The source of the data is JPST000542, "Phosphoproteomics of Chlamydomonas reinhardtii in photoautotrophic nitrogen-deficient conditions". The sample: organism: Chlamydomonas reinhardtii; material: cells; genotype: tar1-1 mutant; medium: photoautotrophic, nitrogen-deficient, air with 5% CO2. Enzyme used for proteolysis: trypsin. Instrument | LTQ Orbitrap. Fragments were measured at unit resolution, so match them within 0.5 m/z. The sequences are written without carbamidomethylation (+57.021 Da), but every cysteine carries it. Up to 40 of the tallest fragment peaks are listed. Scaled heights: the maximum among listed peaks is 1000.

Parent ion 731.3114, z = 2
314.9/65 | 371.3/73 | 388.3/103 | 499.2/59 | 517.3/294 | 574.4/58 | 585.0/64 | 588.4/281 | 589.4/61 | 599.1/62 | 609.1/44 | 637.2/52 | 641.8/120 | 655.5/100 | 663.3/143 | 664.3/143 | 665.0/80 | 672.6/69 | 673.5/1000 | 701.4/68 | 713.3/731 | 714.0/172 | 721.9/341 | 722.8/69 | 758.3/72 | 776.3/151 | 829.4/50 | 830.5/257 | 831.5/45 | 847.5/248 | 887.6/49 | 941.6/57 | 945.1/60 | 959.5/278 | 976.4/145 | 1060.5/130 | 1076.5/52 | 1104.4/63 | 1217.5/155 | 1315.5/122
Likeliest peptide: S[Phospho]M[Oxidation]STEELAEQLK [95%]
Formula: C56H97N14O27PS; Theoretical neutral mass: 1460.6106 Da; Error: -1.6 ppm; Explained intensity: 50%; Backbone bonds with an ion: 9 of 11
What each peak is:
ion	m/z
y3	388.3
y4	517.3
y5	588.4
y6	701.4
y7	830.5
y8	959.5
y9	1060.5
y10^2	574.4
b11	1315.5
y3-NH3	371.3
y8-H2O	941.6
b6-H3PO4	663.3
b7-H3PO4	776.3
b8-H3PO4	847.5
b9-H3PO4	976.4
b10-H3PO4	1104.4
b11-H3PO4	1217.5
precursor-H2O^2	721.9
y5+i	589.4
y7+i	831.5